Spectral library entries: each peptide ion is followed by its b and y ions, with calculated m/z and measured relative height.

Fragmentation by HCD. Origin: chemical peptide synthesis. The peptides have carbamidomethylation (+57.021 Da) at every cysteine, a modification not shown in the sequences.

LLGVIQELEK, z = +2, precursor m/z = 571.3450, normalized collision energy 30
147.113 45 [y1+]
227.175 430 [b2+]
276.155 29 [y2+]
284.197 203 [b3+]
380.216 22 [y6++]
383.265 113 [b4+]
389.239 31 [y3+]
429.750 10 [y7++]
458.261 12 [y8++]
496.349 18 [b5+]
514.803 71 [y9++]
518.282 56 [y4+]
646.341 137 [y5+]
753.451 11 [b7+]
759.425 384 [y6+]
858.493 61 [y7+]
915.515 1000 [y8+]
995.577 5 [b9+]
1028.599 97 [y9+]

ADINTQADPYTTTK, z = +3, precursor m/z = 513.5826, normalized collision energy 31
147.113 95 [y1+]
187.071 820 [b2+]
248.160 65 [y2+]
300.155 264 [b3+]
349.208 57 [y3+]
355.690 556 [y6++]
413.203 56 [y7++]
414.198 181 [b4+]
450.256 244 [y4+]
515.246 649 [b5+]
613.319 219 [y5+]
620.296 22 [y11++]
643.305 390 [b6+]
710.372 1000 [y6+]
714.342 119 [b7+]
825.399 231 [y7+]
829.369 78 [b8+]
896.436 274 [y8+]
1024.495 30 [y9+]
1125.542 37 [y10+]

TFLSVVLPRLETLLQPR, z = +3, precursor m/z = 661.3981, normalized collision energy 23
175.119 4 [y1+]
249.123 499 [b2+]
272.172 10 [y2+]
362.207 146 [b3+]
449.239 52 [b4+]
513.314 16 [y4+]
548.308 48 [b5+]
563.341 4 [y9++]
563.853 3 [b10++]
611.867 272 [y10++]
626.398 3 [y5+]
647.376 24 [b6+]
668.409 262 [y11++]
717.943 853 [y12++]
727.446 14 [y6+]
760.460 16 [b7+]
767.477 313 [y13++]
810.993 993 [y14++]
867.535 1000 [y15++]
941.070 14 [y16++]

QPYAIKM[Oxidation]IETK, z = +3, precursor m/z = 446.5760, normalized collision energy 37
147.113 784 [y1+]
226.119 36 [b2+]
248.160 1000 [y2+]
377.203 208 [y3+]
383.212 181 [y6++]
439.754 63 [y7++]
475.273 85 [y8++]
490.287 322 [y4+]
556.805 61 [y9++]
637.323 337 [y5+]
765.417 243 [y6+]
878.502 51 [y7+]
949.539 35 [y8+]

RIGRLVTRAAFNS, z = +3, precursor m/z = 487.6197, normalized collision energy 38
106.050 775 [y1+]
220.093 233 [y2+]
242.161 1000 [b4++]
270.192 121 [b2+]
298.703 68 [b5++]
327.214 195 [b3+]
348.237 194 [b6++]
398.761 107 [b7++]
476.812 115 [b8++]
547.849 111 [b10++]
596.333 167 [y11++]
621.383 266 [b11++]
652.875 399 [y12++]
766.384 146 [y7+]
865.453 225 [y8+]
978.537 237 [y9+]

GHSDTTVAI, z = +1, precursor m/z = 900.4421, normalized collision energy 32
195.088 1000 [b2+]
282.120 497 [b3+]
397.147 410 [b4+]
599.242 875 [b6+]
698.310 416 [b7+]

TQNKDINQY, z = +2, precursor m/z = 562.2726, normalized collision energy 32
182.081 560 [y1+]
230.114 1000 [b2+]
310.140 191 [y2+]
344.156 81 [b3+]
350.685 27 [b6++]
407.706 255 [b7++]
424.183 76 [y3+]
471.736 106 [b8++]
472.251 141 [b4+]
537.267 33 [y4+]
587.278 475 [b5+]
700.362 578 [b6+]
780.389 132 [y6+]
814.405 564 [b7+]
894.432 494 [y7+]
942.464 112 [b8+]

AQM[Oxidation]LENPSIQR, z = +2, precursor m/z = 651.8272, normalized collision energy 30
175.119 105 [y1+]
200.103 498 [b2+]
300.677 12 [y5++]
303.178 190 [y2+]
347.138 403 [b3+]
416.262 65 [y3+]
460.222 105 [b4+]
503.294 67 [y4+]
552.279 107 [y9++]
589.265 76 [b5+]
600.346 1000 [y5+]
616.309 14 [y10++]
703.308 44 [b6+]
714.389 742 [y6+]
800.361 7 [b7+]
843.432 764 [y7+]
956.516 672 [y8+]
1103.551 507 [y9+]

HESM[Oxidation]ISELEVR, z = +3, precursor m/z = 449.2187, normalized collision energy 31
175.119 487 [y1+]
251.092 169 [b4++]
267.109 221 [b2+]
274.187 735 [y2+]
351.150 133 [b6++]
354.141 366 [b3+]
403.230 523 [y3+]
501.176 949 [b4+]
516.314 542 [y4+]
614.260 214 [b5+]
645.357 1000 [y5+]
732.389 750 [y6+]

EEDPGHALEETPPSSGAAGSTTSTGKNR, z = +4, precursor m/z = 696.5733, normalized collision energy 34
175.119 81 [y1+]
259.092 55 [b2+]
288.167 32 [y5++]
289.162 64 [y2+]
331.683 45 [y6++]
382.206 59 [y7++]
417.257 34 [y3+]
432.730 67 [y8++]
474.278 130 [y4+]
493.578 147 [y16+++]
504.757 52 [y10++]
525.929 1000 [y17+++]
540.276 116 [y11++]
554.233 39 [b10++]
575.326 154 [y5+]
575.794 55 [y12++]
604.305 94 [y13++]
647.821 157 [y14++]
662.358 309 [y6+]
665.253 62 [b6+]
691.337 246 [y15++]
736.290 113 [b7+]
739.863 726 [y16++]
763.406 201 [y7+]
788.390 782 [y17++]
832.377 106 [b26+++]
838.914 56 [y18++]
849.374 102 [b8+]
951.485 99 [y9+]
960.416 122 [b20++]
1008.507 175 [y10+]
1079.544 146 [y11+]
1107.459 81 [b10+]
1208.507 101 [b11+]
1294.635 55 [y14+]
1381.667 56 [y15+]